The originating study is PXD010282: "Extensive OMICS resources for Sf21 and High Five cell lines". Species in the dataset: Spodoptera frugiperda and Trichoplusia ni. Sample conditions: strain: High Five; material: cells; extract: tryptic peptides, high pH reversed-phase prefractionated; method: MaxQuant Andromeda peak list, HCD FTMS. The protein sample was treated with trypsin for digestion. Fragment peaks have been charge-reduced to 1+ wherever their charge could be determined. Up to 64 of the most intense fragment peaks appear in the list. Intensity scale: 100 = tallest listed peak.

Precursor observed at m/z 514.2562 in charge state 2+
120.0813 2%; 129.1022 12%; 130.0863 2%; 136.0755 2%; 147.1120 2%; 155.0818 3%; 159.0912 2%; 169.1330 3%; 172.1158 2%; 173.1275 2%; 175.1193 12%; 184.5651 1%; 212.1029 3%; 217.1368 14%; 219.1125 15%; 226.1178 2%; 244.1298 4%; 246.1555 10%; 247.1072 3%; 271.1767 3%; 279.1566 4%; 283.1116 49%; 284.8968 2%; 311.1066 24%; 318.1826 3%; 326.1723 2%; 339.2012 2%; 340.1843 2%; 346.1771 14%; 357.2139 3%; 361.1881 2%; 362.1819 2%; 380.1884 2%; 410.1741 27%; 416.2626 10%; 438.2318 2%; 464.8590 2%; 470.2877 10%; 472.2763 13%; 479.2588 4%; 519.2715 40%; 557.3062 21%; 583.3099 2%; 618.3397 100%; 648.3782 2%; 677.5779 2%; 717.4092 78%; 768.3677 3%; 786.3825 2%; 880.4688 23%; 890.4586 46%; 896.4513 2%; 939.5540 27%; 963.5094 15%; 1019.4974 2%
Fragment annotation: 136.0755 = imm(Y) | 175.1193 = y1 | 247.1072 = b2-CH4SO | 271.1767 = y2-NH3 | 283.1116 = a2 | 311.1066 = b2 | 346.1771 = b3-CH4SO | 410.1741 = b3 | 416.2626 = y4 | 519.2715 = y5 | 618.3397 = y6 | 717.4092 = y7 | 880.4688 = y8
ID: M[Oxidation]YVVCGAIR
Probability: 0.99
Alternative assignments: none
Modifications: oxidation on M1 | Formula: C44H74N12O12S2 | Precursor error: -1.2 ppm | Explained intensity: 60% | Cleavages seen: 6 of 8 | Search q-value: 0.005 | Neutral mass: 1026.498 Da | Residues the ladder does not order: G6-I8